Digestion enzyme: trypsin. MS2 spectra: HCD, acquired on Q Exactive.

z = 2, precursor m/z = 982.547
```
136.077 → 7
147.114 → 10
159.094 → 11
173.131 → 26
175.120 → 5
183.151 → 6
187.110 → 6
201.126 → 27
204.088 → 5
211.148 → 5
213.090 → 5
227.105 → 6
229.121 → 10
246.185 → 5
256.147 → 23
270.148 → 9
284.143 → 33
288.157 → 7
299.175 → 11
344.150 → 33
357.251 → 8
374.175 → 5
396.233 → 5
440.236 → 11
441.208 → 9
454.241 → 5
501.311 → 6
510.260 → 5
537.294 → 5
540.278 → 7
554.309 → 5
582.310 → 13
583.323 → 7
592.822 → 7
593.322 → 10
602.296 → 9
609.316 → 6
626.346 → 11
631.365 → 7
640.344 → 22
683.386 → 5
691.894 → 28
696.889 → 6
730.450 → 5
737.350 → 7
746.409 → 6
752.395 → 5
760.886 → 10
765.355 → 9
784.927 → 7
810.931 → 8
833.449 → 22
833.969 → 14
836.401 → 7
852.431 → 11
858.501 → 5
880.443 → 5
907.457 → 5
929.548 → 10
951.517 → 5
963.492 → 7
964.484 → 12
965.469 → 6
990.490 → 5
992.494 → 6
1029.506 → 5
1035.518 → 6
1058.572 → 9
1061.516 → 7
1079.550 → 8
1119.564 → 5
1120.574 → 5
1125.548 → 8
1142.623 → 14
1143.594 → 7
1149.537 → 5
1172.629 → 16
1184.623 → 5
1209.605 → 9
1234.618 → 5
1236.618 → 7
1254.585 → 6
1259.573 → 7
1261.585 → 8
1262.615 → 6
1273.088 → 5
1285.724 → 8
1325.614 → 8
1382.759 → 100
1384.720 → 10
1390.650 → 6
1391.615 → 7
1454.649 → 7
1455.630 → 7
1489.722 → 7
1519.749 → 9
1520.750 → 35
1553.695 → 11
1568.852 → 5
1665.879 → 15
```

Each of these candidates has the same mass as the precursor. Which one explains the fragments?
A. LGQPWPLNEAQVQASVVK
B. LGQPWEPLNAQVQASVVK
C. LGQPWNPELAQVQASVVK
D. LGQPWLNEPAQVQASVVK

Chosen: A (LGQPWPLNEAQVQASVVK).

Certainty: 0.99
Assignments: 147.114 (y1), 246.185 (y2), 631.365 (y6), 730.450 (y7), 858.501 (y8), 929.548 (y9), 1058.572 (y10), 1172.629 (y11), 1285.724 (y12), 1382.759 (y13), 691.894 (y13++), 1568.852 (y14), 784.927 (y14++), 1665.879 (y15), 833.449 (y15++), 299.175 (b3), 582.310 (b5), 1035.518 (b9), 1234.618 (b11), 554.309 (a5), 159.094 (Imm-W)